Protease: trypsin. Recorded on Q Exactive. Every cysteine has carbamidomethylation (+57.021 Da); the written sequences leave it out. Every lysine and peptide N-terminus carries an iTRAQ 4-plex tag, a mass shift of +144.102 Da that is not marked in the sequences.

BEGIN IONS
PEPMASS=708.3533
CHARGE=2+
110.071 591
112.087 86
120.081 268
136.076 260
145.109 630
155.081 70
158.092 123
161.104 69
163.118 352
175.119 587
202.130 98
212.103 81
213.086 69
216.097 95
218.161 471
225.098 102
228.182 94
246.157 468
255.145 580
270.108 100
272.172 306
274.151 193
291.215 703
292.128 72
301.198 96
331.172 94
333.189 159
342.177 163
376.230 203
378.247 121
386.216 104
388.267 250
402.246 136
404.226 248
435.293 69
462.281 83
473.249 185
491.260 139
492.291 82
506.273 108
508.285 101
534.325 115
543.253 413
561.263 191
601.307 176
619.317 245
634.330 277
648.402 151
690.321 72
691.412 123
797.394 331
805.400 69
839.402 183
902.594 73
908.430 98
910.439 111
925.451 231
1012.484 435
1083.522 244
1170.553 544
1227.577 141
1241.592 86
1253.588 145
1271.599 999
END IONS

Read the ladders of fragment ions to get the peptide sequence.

Since the precursor at m/z 708.3533 has charge 2+, its neutral mass is 1414.692 Da.

Start at 19.018 (water plus a proton) and follow the y series from the C-terminus:
y1 175.119: +156.101 = R
y2 272.172: +97.053 = P
y4 506.273: +234.101 = perhaps A + Y, or F + S, or H + P (order unknown)
y(n) 634.330: +128.057 = perhaps Q, or A + G (order unknown)
y(n) 797.394: +163.064 = Y
y(n) 925.451: +128.057 = Q
y(n) 1012.484: +87.033 = S
y(n) 1083.522: +71.038 = A
y(n) 1170.553: +87.031 = S
Whole peptide (MH+) minus the last y ion: 245.15 = T with the terminal +144.10

Take a proton (1.007) as the start and read the b series from the N-terminus:
b1 246.157: +245.150 = T with the terminal +144.10
b2 333.189: +87.032 = S
b3 404.226: +71.037 = A
b4 491.260: +87.034 = S
b5 619.317: +128.057 = Q
b7 839.402: +220.085 = perhaps G + Y (order unknown)
b8 910.439: +71.037 = A
b(n) 1241.592: +331.153 = an open gap
Remaining mass between the last b ion and MH+ - H2O: 156.10 = R

b 839.402 plus y 634.330 differs from the neutral mass plus two protons by 57.03 = G

These singly charged ions give only part of the sequence: TSASQYGA[234.101]PR.

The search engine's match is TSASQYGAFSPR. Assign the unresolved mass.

234.101 Da is FS, whose residues add up to 234.100.
Its calculated mass is 1414.696 Da, and the precursor gives 1414.692.

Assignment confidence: confident
Peak labels: 175.119 [y1 +R]; 272.172 [y2 +P]; 506.273 [y4 +FS]; 634.330 [y6 +GA]; 797.394 [y7 +Y]; 925.451 [y8 +Q]; 1012.484 [y9 +S]; 1083.522 [y10 +A]; 1170.553 [y11 +S]; 246.157 [b1 +T]; 333.189 [b2 +S]; 404.226 [b3 +A]; 491.260 [b4 +S]; 619.317 [b5 +Q]; 839.402 [b7 +YG]; 910.439 [b8 +A]; 1241.592 [b11 +FSP]; 158.092 [y1-NH3]; 255.145 [y2-NH3]; 342.177 [y3-NH3]; 908.430 [y8-NH3]; 386.216 [b3-H2O]; 473.249 [b4-H2O]; 601.307 [b5-H2O]; 218.161 [a1]; 376.230 [a3]; 216.097 [internal-SQ]; 292.128 [internal-QY]; 112.087 [immonium R-NH3]; 120.081 [immonium F]; 136.076 [immonium Y]; 145.109 [intact tag]